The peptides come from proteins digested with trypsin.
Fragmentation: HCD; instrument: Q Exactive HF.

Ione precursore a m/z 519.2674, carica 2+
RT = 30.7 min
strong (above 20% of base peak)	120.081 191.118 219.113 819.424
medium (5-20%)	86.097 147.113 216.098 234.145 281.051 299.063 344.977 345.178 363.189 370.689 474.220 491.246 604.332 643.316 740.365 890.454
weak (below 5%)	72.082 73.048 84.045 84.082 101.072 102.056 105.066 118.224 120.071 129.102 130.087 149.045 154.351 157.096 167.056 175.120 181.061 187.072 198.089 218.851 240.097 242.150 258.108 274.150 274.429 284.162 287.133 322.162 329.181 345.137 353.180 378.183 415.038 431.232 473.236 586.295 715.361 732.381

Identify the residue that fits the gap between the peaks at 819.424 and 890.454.
Observed 71.030, residue mass 71.037, matched to alanine (A).

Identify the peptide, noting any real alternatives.
1) FASQIQESK, probability 99%

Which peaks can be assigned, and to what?
147.11 -> y1, 234.15 -> y2, 363.19 -> y3, 491.25 -> y4, 604.33 -> y5, 732.38 -> y6, 819.42 -> y7, 890.45 -> y8, 219.11 -> b2, 129.10 -> y1-H2O, 130.09 -> y1-NH3, 345.18 -> y3-H2O, 473.24 -> y4-H2O, 474.22 -> y4-NH3, 715.36 -> y6-NH3, 191.12 -> a2, 198.09 -> int. SQ-H2O, 216.10 -> int. SQ, 240.10 -> int. QE-H2O, 242.15 -> int. QI, 258.11 -> int. QE, 287.13 -> int. ASQ, 329.18 -> int. SQI, 84.05 -> immonium E-H2O, 84.08 -> immonium K-NH3, 86.10 -> immonium L/I, 101.07 -> immonium Q, 102.06 -> immonium E, 120.08 -> immonium F

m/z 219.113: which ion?
The peak at m/z 219.113 is the ion b2, which here means the first 2 residues (FA), charge 1+.

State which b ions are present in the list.
b2.

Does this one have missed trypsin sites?
Zero missed sites.